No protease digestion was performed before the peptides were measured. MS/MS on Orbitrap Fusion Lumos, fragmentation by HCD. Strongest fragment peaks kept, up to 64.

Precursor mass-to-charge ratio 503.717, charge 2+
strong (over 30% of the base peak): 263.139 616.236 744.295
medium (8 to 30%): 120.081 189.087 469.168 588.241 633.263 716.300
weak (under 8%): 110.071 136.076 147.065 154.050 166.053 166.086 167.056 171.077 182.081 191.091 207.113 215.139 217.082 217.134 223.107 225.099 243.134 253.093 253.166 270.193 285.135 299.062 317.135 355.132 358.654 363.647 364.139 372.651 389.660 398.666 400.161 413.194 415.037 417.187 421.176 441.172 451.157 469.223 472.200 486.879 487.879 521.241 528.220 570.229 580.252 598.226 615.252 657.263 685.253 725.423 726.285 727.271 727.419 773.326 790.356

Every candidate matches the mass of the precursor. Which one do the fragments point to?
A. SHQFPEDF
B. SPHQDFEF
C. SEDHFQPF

The answer is C. b and y ions that find a matching peak: 3 for A, 2 for B and 9 for C.

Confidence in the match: 99%
Fragment annotation: 110.071 is imm H, 120.081 is imm F, 166.086 is y(1), 189.087 is a(2), 217.082 is b(2), 225.099 is int DH-CO, 253.093 is int DH, 263.139 is y(2), 285.135 is int HF, 363.647 is b(6)-H2O++, 364.139 is b(6)-NH3++, 372.651 is b(6)++, 400.161 is int DHF, 413.194 is int HFQ, 421.176 is b(7)++, 441.172 is a(4), 451.157 is b(4)-H2O, 469.168 is b(4), 521.241 is y(4)-NH3, 528.220 is int DHFQ, 588.241 is a(5), 598.226 is b(5)-H2O, 616.236 is b(5), 716.300 is a(6), 726.285 is b(6)-H2O, 727.271 is b(6)-NH3, 744.295 is b(6), 773.326 is y(6)-NH3, 790.356 is y(6)